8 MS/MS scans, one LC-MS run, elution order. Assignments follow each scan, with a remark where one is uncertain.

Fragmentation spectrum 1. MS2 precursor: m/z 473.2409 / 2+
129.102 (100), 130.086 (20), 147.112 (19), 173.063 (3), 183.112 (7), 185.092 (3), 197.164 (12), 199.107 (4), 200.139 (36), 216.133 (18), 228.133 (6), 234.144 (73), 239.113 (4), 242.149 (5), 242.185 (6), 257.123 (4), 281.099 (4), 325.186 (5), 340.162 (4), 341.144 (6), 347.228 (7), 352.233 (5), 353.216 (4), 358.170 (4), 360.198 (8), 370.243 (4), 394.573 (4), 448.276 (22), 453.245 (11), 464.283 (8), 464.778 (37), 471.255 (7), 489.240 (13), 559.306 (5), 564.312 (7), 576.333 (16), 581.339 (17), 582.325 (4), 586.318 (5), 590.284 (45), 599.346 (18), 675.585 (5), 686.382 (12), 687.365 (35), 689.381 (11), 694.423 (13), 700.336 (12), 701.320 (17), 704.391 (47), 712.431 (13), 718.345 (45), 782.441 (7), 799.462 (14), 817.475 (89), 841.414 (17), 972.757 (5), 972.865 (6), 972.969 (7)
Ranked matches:
- NLQTEANR - 0.80
- something else - 0.20
Assigned peaks: y_6 718.345; y_5 590.284; a_2 200.139; y_6-NH3 701.320; y_4 489.240; y_6-H2O 700.336; y_3 360.198; b_2 228.133
Another precursor seems to contribute: KLQQTISK (2+, m/z 473.29): y_1 147.112; y_2 234.144; b_2 242.185; y_3 347.228; b_3 370.243; y_4 448.276; y_5 576.333; b_5 599.346; y_6 704.391; b_6 712.431; b_7 799.462; y_7 817.475

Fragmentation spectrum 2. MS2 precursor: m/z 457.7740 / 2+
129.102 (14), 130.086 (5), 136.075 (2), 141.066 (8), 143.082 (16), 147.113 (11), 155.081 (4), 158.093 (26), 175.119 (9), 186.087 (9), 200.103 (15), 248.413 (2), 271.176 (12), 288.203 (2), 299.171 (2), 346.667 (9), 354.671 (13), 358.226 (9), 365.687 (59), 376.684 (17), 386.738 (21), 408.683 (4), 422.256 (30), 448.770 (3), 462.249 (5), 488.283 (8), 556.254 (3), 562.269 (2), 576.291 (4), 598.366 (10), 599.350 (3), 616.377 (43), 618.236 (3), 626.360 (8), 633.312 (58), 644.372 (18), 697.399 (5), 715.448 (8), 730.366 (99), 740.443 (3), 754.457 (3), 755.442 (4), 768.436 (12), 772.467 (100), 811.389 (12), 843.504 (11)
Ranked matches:
- AAGVARLEK - 0.90
Assigned peaks: y_7 772.467; y_5 616.377; y_8++ 422.256; y_7++ 386.738; b_2 143.082; b_3 200.103; y_1-H2O 129.102; a_4 271.176; b_8 768.436; y_8 843.504; y_1 147.113; y_5-H2O 598.366; y_6++ 358.226; y_6 715.448; y_1-NH3 130.086; y_7-NH3 755.442; precursor-H2O++ 448.770; a_8 740.443; y_7-H2O 754.457; y_5-NH3 599.350; b_4 299.171

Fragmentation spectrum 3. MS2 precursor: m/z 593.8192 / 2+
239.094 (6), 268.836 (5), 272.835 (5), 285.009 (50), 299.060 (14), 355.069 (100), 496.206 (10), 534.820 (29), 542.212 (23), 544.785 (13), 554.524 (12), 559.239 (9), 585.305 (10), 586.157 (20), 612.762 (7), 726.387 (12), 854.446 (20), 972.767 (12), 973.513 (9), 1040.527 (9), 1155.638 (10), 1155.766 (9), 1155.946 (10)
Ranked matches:
- VNQIRDQWK - 0.90
Assigned peaks: b_7 854.446; b_6 726.387; precursor-NH3++ 585.305; y_7 973.513; b_8 1040.527

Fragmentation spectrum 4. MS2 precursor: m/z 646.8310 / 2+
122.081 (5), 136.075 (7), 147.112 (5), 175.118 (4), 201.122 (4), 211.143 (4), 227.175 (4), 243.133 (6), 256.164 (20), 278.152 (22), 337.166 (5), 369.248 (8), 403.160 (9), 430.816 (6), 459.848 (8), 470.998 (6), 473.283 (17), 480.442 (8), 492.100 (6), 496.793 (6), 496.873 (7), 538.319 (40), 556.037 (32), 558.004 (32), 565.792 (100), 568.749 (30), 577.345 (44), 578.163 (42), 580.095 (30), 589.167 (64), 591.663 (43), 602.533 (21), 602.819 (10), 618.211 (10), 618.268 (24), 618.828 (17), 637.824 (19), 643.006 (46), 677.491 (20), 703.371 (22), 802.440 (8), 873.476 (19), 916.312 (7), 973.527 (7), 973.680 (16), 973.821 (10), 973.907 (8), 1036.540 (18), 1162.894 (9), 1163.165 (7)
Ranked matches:
- QQYAVSLAQER - 0.80
- something else - 0.20
Assigned peaks: y_6 703.371; y_8 873.476; precursor-H2O++ 637.824; y_9 1036.540; b_3-NH3 403.160; y_7 802.440; Y immonium 136.075; y_1 175.118

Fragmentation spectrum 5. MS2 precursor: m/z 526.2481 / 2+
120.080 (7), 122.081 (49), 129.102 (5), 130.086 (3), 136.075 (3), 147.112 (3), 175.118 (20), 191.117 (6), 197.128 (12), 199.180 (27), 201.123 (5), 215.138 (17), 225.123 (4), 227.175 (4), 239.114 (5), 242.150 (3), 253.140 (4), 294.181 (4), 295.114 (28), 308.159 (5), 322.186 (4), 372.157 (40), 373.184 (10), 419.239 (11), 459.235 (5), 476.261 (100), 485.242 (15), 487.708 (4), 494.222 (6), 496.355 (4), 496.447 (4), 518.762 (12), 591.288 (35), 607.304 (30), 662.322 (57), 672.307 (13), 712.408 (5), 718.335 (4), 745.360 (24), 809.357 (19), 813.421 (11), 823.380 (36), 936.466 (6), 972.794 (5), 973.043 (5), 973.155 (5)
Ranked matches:
- ELM(ox)ADGPFR - 0.99
Assigned peaks: y_4 476.261; y_6 662.322; b_3-H2O 372.157; y_5 591.288; y_7-CH4SO 745.360; y_1 175.118; y_7 809.357; a_2 215.138; y_3 419.239; F immonium 120.080; y_4-NH3 459.235; b_2-H2O 225.123; y_2 322.186

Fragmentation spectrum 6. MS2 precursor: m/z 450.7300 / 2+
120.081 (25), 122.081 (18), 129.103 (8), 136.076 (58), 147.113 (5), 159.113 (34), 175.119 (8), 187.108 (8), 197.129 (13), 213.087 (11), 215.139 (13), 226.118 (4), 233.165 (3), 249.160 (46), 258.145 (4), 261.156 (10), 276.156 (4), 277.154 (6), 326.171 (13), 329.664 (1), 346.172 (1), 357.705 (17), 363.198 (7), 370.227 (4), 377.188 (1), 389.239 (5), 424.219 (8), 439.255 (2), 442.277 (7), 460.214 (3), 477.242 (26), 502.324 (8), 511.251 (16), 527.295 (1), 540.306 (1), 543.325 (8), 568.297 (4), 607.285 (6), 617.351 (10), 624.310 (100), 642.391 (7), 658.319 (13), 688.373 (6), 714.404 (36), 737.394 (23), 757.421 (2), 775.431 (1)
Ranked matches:
- YLFNSTR - 0.75
- something else - 0.25
Assigned peaks: y_5 624.310; Y immonium 136.076; a_2 249.160; y_4 477.242; F immonium 120.081; y_6 737.394; b_3 424.219; y_1 175.119; y_3 363.198; b_2 277.154; b_5-H2O 607.285; y_4-NH3 460.214; y_3-NH3 346.172

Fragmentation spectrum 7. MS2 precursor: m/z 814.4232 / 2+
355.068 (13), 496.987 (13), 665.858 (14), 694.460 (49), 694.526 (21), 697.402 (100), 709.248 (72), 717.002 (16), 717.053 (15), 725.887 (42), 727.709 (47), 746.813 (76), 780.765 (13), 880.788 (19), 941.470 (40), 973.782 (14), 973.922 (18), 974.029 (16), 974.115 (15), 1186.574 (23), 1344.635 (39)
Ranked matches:
- IGIGTGSTPLETYYR - 0.60
- something else - 0.40
Assigned peaks: y_7 941.470; y_12 1344.635; y_10 1186.574

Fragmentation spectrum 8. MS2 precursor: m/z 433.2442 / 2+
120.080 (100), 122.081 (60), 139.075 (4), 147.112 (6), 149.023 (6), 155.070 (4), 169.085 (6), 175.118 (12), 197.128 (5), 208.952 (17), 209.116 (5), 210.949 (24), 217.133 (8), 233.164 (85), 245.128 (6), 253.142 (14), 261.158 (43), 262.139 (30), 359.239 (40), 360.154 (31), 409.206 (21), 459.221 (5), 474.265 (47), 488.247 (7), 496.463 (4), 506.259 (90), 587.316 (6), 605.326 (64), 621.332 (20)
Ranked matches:
- FLVPFDK - 0.90
Assigned peaks: F immonium 120.080; y_4 506.259; a_2 233.164; y_5 605.326; b_2 261.158; int PFD 360.154; y_2 262.139; y_3 409.206; int PF-CO 217.133; y_4-H2O 488.247; y_5-H2O 587.316; int PF 245.128; y_1 147.112; int VP 197.128; int VPFD 459.221

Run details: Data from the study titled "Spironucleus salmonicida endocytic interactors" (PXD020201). The sample was sourced from Spironucleus salmonicida. Native anti-HA co-immunoprecipitation from wild-type and HA-CHC transgenic S. salmonicida trophozoites without cross-linking; SDS-PAGE, Instant blue staining, in-gel trypsin digestion; label-free LC-MS/MS on Orbitrap Fusion Lumos; Scaffold spectral-count filtering. Experimental condition: extract: native anti-HA co-immunoprecipitation eluate. Proteins were subjected to digestion with trypsin. Data were collected on Orbitrap Fusion Lumos.